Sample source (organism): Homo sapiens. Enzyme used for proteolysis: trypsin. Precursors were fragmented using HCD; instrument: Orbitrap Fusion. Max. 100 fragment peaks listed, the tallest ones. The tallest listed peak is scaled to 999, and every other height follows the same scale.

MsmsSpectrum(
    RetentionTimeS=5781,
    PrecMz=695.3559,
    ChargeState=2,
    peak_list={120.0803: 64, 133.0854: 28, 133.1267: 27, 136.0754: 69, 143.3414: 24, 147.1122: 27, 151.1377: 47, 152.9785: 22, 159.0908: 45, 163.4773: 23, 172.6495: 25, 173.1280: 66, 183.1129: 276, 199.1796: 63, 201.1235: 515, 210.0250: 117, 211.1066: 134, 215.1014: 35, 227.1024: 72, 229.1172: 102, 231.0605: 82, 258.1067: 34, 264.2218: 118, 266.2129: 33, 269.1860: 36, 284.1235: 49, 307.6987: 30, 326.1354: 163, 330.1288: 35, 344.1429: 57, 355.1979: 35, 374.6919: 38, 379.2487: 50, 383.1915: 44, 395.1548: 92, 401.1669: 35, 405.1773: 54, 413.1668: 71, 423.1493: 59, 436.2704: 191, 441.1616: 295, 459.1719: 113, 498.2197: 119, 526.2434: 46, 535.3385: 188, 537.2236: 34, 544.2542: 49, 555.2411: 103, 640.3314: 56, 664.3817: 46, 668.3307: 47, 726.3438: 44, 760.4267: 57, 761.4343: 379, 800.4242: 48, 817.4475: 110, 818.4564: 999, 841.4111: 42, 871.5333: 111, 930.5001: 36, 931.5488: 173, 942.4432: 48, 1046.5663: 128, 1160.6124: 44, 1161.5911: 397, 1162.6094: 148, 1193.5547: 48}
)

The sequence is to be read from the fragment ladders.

Neutral precursor mass: 1388.697 Da, from m/z 695.3559 at charge 2+.

y series from the C-terminal end, starting value H2O + H+ (19.018):
y1 151.1377: +132.1199 = K(+4.03)
y2 264.2218: +113.0841 = L/I
y3 379.2487: +115.0269 = D
y4 436.2704: +57.0217 = G
y5 535.3385: +99.0681 = V
y6 664.3817: +129.0432 = E
y7 761.4343: +97.0526 = P
y8 818.4564: +57.0221 = G
y10 1046.5663: +228.1099 = tentatively D + L/I, or E + V, or M + P, order unknown
y11 1161.5911: +115.0248 = D
Gap from the last y ion to MH+: 228.11 = tentatively D + L/I, or E + V, order unknown

b ladder as read from the N-terminus, with a proton (1.007) as the base:
b2 229.1172: +228.1099 = tentatively D + L/I, or E + V, or M + P, order unknown
b3 344.1429: +115.0257 = D
b4 459.1719: +115.0290 = D

Across the two ladders, b 459.1719 to the complement of y 818.4564: 113.08 = L/I

Partial sequence: [228.1099]DDLGPEVGDLK(+4). Each L may be isoleucine.

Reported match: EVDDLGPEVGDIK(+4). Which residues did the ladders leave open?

Gap 228.1099 -> EV (228.111)
Its calculated mass is 1388.697 Da, and the precursor gives 1388.697.

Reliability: very strong
Matched peaks:
133.1267: y1-H2O
151.1377: y1
201.1235: a2
211.1066: b2-H2O
215.1014: VD internal
227.1024: PE internal
229.1172: b2
231.0605: DD internal
264.2218: y2
284.1235: GPE internal
326.1354: b3-H2O
330.1288: VDD internal
344.1429: b3
379.2487: y3
383.1915: DLGP internal
401.1669: DDLG internal
436.2704: y4
441.1616: b4-H2O
459.1719: b4
498.2197: PEVGD internal
535.3385: y5
664.3817: y6
761.4343: y7
818.4564: y8
1046.5663: y10
1161.5911: y11